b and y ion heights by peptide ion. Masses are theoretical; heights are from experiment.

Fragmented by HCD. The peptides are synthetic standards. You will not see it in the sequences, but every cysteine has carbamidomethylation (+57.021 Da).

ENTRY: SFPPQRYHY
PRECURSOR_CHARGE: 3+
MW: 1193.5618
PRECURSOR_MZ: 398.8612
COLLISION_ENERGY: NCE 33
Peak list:
182.081=160 y1
235.108=80 b2
319.140=80 y2
383.685=20 y5²⁺
432.212=729 y6²⁺
480.738=400 y7²⁺
482.203=20 y3
638.305=60 y4
766.363=220 y5
863.416=999 y6

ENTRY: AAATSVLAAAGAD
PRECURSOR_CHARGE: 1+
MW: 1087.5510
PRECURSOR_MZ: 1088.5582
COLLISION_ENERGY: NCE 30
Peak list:
143.081=104 b2
205.082=52 y2
214.119=182 b3
262.103=91 y3
315.166=337 b4
333.140=117 y4
402.198=208 b5
404.178=130 y5
475.215=78 y6
501.267=804 b6
588.299=182 y7
614.351=999 b7
685.388=999 b8
756.425=675 b9
827.462=156 b10
884.484=78 b11

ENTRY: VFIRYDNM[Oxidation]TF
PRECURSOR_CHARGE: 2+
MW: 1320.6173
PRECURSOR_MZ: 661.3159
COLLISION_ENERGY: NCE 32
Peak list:
166.086=360 y1
247.144=310 b2
267.134=320 y2
360.228=20 b3
397.713=20 b6²⁺
414.169=20 y3
454.735=100 b7²⁺
516.329=170 b4
528.253=140 b8²⁺
578.776=10 b9²⁺
679.393=50 b5
794.420=440 b6
908.462=999 b7
962.404=70 y7
1055.498=320 b8
1075.488=160 y8
1156.546=70 b9
1222.556=50 y9

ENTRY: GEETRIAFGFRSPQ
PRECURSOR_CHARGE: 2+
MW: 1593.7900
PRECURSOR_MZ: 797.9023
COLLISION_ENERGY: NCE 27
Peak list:
147.076=70 y1
187.071=50 b2
244.129=330 y2
316.114=30 b3
331.161=120 y3
417.162=20 b4
487.262=20 y4
573.263=100 b5
589.825=30 y10²⁺
632.825=350 b11²⁺
640.349=999 y11²⁺
676.341=330 b12²⁺
686.347=40 b6
691.352=130 y6
704.870=509 y12²⁺
724.868=120 b13²⁺
757.384=50 b7
769.392=20 y13²⁺
838.421=130 y7
904.452=70 b8
909.458=160 y8
961.474=30 b9
1022.542=140 y9
1108.542=30 b10
1264.643=20 b11

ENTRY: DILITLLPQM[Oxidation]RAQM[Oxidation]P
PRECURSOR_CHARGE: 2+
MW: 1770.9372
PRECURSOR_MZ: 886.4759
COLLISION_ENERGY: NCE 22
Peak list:
229.118=30 b2
263.106=130 y2
342.202=200 b3
391.165=40 y3
455.286=140 b4
495.728=20 y8²⁺
552.270=20 y9²⁺
556.334=150 b5
608.812=10 y10²⁺
618.303=30 y5
659.336=50 y11²⁺
669.418=380 b6
715.878=60 y12²⁺
755.427=30 b13²⁺
765.338=20 y6
772.420=70 y13²⁺
782.502=390 b7
828.944=300 b14²⁺
893.397=20 y7
990.450=999 y8
1103.534=230 y9
1216.618=60 y10
1317.665=100 y11
1381.787=30 b12
1509.846=60 b13

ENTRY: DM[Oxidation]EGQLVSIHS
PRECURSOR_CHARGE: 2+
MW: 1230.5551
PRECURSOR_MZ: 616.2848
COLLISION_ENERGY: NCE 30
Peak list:
243.109=769 y2
263.070=869 b2
356.193=160 y3
392.112=240 b3
443.225=999 y4
449.134=120 b4
542.293=539 y5
577.192=160 b5
655.377=380 y6
690.276=110 b6
783.436=170 y7
840.457=539 y8
969.500=549 y9

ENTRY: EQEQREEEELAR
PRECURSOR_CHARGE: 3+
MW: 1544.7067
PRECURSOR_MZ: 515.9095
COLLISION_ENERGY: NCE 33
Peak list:
175.119=250 y1
180.124=20 y3²⁺
246.156=200 y2
258.108=60 b2
359.240=290 y3
488.283=320 y4
516.259=729 y8²⁺
580.289=519 y9²⁺
617.325=290 y5
644.810=999 y10²⁺
650.786=10 b10²⁺
708.839=80 y11²⁺
746.368=90 y6
875.411=60 y7

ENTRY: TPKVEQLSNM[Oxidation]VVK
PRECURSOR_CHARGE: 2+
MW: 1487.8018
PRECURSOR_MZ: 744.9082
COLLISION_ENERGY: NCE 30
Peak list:
147.113=300 y1
199.108=180 b2
246.181=270 y2
327.203=450 b3
426.271=559 b4
492.285=40 y4
499.269=50 b9²⁺
555.314=200 b5
572.787=400 b10²⁺
606.328=60 y5
622.321=60 b11²⁺
645.858=999 y11²⁺
671.855=30 b12²⁺
683.372=110 b6
693.360=280 y6
694.384=609 y12²⁺
796.456=160 b7
806.444=210 y7
934.503=250 y8
997.531=50 b9
1063.545=759 y9
1162.614=490 y10
1243.635=140 b11
1290.709=170 y11

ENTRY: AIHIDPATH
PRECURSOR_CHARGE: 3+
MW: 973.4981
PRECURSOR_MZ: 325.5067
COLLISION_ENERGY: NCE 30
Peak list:
156.077=999 y1
213.111=190 y4²⁺
257.124=420 y2
275.653=60 b5²⁺
322.187=440 b3
328.162=260 y3
395.696=160 y7²⁺
425.214=350 y4
435.271=50 b4
540.241=40 y5
550.298=150 b5
653.325=40 y6